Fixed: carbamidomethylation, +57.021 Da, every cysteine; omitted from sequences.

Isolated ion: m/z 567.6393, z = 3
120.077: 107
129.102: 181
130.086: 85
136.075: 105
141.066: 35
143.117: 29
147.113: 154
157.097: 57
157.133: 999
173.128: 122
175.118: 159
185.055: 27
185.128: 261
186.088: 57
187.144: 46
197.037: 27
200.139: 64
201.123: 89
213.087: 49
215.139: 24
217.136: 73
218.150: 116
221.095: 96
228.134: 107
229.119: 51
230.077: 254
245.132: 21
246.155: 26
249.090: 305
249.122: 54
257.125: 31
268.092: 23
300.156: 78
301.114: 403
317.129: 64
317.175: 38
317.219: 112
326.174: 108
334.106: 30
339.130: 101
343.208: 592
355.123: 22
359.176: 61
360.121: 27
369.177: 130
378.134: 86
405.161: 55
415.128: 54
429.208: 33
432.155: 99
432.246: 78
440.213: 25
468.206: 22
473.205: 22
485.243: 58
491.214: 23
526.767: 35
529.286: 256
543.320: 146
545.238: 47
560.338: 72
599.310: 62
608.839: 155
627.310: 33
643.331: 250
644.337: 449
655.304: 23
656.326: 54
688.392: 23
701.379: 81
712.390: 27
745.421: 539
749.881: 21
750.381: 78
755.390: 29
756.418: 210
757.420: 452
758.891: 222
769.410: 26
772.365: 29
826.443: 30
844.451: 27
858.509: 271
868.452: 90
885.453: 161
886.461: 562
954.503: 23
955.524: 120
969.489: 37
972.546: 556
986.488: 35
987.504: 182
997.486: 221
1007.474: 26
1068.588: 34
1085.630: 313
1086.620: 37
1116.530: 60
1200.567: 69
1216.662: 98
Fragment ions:
147.113 → y1+
218.150 → y2+
317.219 → y3+
432.246 → y4+
560.338 → y5+
688.392 → y6+
745.421 → y7+
858.509 → y8+
972.546 → y9+
1085.630 → y10+
543.320 → y10++
1216.662 → y11+
608.839 → y11++
701.379 → y13++
758.891 → y14++
185.128 → b2+
300.156 → b3+
129.102 → y1-H2O+
130.086 → y1-NH3+
200.139 → y2-H2O+
201.123 → y2-NH3+
955.524 → y9-NH3+
749.881 → y14-H2O++
750.381 → y14-NH3++
468.206 → b5-NH3+
157.133 → a2+
301.114 → internal-DNA
317.129 → internal-NAM
359.176 → internal-MLN
429.208 → internal-GQKD
432.155 → internal-DNAM
Ranking:
1) ALDNAMLNIGQKDVAK (very high)
Mods: none | Calculated monoisotopic mass: 1699.8927 Da | Mass error: +2.0 ppm | Explained intensity: 45% | Bonds covered: 13 of 15 | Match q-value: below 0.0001

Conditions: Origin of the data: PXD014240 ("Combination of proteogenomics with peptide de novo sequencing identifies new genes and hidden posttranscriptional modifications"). The material is from Sordaria macrospora. Sample conditions: strain: R19027 (wild type); genotype: wild type; genome: PRJNA391581; material: mycelium; time: 7 days; medium: BMM liquid medium; method: trypsin digestion, pH 8. Digest: trypsin.